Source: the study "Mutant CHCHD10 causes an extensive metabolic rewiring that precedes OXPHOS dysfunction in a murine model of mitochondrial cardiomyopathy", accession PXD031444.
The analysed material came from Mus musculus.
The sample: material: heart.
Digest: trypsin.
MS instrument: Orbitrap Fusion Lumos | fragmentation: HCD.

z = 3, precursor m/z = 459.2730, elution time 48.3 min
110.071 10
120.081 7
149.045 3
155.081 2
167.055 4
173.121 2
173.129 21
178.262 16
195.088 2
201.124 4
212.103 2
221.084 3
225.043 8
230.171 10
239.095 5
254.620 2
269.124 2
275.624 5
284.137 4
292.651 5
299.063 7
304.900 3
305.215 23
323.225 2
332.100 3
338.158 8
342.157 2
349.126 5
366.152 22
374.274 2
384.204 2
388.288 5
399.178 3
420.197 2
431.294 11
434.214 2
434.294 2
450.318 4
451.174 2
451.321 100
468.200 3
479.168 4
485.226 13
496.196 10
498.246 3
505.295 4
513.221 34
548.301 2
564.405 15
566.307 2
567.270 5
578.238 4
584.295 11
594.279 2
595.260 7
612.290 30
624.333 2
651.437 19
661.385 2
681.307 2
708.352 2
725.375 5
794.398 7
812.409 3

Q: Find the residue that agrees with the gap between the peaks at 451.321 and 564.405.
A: Between the peaks lies a gap of 113.084, matching leucine or isoleucine (L/I), for which the residue mass is 113.084.

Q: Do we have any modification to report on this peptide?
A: Yes. On the peptide: a TMTpro tag on K10.

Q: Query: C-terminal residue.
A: Lysine, K.

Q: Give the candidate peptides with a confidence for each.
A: NGGHFVISIK[+304.2071] (confident)

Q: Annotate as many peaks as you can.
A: 451.321 = y1, 513.221 = b5, 612.290 = b6, 305.215 = cleaved tag, 366.152 = b4, 173.129 = internal IS-CO, 651.437 = y3, 564.405 = y2, 485.226 = a5, 584.295 = a6, 496.196 = b5-NH3, 110.071 = H immonium, 338.158 = a4, 120.081 = F immonium, 794.398 = b8-H2O, 595.260 = b6-NH3, 725.375 = b7, 349.126 = b4-NH3, 201.124 = internal IS, 399.178 = internal GGHF, 812.409 = b8, 384.204 = internal HFV, 342.157 = internal GHF, 434.294 = y1-NH3, 195.088 = internal GH, 594.279 = b6-H2O, 708.352 = b7-NH3

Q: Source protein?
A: rRNA 2'-O-methyltransferase fibrillarin (Fbl, P35550), residues 262 to 271.

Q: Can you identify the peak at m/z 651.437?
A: The peak at m/z 651.437 is the ion y3, which here means the last 3 residues (SIK), charge 1+.

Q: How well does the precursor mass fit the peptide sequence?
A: Expected m/z 459.2721; deviation +2.0 ppm.